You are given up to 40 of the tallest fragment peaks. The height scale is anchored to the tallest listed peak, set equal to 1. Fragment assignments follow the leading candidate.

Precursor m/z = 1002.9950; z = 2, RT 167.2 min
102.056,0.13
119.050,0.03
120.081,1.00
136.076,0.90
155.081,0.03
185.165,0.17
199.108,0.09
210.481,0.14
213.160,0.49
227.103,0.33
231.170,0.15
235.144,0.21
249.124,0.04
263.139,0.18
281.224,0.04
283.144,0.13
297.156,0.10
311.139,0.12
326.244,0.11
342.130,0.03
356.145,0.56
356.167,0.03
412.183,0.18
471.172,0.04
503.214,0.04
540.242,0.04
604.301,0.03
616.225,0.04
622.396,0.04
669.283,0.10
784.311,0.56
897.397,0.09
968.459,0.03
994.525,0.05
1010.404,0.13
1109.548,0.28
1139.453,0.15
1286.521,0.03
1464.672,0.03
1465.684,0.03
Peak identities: 102.056 immonium E | 120.081 immonium F | 136.076 immonium Y | 185.165 a2 | 199.108 int PE-CO | 213.160 b2 | 227.103 int PE | 231.170 y2 | 235.144 int YV-CO | 263.139 int YV | 283.144 int FY-CO | 297.156 int PAQ | 311.139 int FY | 326.244 b3 | 342.130 int EDP | 356.145 int PEE | 412.183 int PAQD | 471.172 int EDPE | 503.214 int PEEF | 540.242 int PAQDQ | 622.396 b6 | 669.283 int PAQDQE | 994.525 b9 | 1109.548 b10
Peptide call: VLLPAQDQEDPEEFYVL (good)
Bonds covered: 6 of 16; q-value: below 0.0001; Organism: Homo sapiens; Termini: one end was not made by the enzyme; Order taken from the database: V1-L2, P4-Q6, D7-E9, P11-Y15, V16-L17

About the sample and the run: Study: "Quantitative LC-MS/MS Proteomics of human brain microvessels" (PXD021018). Source species: Homo sapiens. Experimental condition: material: brain microvessels; extract: tryptic peptides (FASP). Protein cleavage by trypsin. The spectra come from Q Exactive HF, and fragmentation was by HCD.